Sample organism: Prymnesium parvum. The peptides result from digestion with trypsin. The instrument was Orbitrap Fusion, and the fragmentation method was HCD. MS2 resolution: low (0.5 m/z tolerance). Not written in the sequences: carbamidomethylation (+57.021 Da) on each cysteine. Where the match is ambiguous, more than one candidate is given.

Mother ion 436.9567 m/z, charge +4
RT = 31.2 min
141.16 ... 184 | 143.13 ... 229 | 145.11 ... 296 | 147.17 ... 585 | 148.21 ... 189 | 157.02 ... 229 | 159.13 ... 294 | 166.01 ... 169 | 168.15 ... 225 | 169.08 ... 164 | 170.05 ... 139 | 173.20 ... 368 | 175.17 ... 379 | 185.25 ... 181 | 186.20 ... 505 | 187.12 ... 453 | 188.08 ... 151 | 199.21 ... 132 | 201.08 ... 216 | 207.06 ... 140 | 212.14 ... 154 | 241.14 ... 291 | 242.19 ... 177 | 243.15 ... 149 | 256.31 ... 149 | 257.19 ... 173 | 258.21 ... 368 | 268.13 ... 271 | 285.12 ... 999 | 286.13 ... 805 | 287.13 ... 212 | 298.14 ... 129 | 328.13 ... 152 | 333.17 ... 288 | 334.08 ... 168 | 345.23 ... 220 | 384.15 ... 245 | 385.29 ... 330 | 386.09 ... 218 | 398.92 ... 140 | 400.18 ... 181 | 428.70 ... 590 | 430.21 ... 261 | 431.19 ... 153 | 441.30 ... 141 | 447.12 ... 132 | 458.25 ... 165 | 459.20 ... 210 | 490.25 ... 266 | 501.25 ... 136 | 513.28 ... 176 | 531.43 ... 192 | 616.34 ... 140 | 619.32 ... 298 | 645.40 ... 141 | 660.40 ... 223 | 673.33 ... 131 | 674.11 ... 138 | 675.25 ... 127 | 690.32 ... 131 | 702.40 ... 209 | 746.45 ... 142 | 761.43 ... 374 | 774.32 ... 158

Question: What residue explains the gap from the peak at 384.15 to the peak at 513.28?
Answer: For a gap of 129.13, the match is glutamate (E), with residue mass 129.04.

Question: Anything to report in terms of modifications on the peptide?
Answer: None.

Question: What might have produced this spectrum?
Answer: FHVEEEGKGVDANGEK
Confidence: 0.99

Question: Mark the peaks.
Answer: 143.13 (b2²⁺); 147.17 (y1); 257.19 (a2 or b4²⁺); 285.12 (b2); 333.17 (y3); 384.15 (b3); 447.12 (y4); 459.20 (y9²⁺); 513.28 (b4)